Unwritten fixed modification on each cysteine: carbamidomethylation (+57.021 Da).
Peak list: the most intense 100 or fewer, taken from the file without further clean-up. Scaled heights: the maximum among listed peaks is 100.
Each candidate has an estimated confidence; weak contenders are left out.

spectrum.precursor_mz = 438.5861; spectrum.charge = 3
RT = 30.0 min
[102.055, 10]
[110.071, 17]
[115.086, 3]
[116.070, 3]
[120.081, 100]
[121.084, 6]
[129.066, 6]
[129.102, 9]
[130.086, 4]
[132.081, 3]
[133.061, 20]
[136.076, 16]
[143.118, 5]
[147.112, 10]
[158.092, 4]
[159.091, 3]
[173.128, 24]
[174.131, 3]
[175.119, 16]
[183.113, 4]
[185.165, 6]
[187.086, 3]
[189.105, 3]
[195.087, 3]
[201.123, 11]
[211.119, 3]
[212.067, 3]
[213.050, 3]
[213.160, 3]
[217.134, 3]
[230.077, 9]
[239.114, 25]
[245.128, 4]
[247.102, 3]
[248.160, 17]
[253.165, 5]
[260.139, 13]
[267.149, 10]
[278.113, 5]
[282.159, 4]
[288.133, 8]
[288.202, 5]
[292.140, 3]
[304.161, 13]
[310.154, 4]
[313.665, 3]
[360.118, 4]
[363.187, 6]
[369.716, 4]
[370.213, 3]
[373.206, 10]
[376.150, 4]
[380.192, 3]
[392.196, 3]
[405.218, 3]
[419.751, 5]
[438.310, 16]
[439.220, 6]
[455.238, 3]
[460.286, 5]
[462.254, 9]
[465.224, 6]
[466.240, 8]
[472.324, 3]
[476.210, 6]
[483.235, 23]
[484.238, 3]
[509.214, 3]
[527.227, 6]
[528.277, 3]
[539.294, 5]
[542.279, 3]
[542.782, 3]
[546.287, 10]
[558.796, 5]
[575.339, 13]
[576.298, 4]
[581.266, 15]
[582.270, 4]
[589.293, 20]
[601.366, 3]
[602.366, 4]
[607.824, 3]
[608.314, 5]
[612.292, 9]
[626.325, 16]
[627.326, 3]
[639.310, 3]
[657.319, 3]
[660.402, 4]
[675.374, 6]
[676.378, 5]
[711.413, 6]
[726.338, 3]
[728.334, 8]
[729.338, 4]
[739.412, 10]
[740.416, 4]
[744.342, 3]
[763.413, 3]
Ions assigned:
mz,ion
147.112,y1+
248.160,y2+
363.187,y3+
462.254,y4+
575.339,y5+
539.294,b5+
626.325,b6+
313.665,b6++
739.412,b7+
370.213,b7++
129.102,y1-H2O+
130.086,y1-NH3+
116.070,y2-NH3++
253.165,b2-NH3+
175.119,b3-H2O++
608.314,b6-H2O+
711.413,a7+
627.326,b6+ isotope
740.416,b7+ isotope
Top candidate: LRPGDSLLVDTK (0.99)
PTMs: none
Formula: C57H100N16O19
Calculated monoisotopic mass: 1312.7351 Da
Intensity explained: 19%
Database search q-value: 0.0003
Protein match: Proteasome-associated ATPase (mpa, P9WQN5)
Position in protein: 214-225
Species: Mycobacterium tuberculosis
Residues whose order the peaks leave open: L1-D5

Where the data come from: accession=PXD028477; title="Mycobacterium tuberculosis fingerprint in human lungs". Species listed for the study: Homo sapiens and Mycobacterium tuberculosis H37Rv. Experimental condition: material: exhaled breath condensate; extract: total protein, trypsin digest. The sample was digested using trypsin. Source instrument: Q Exactive HF-X.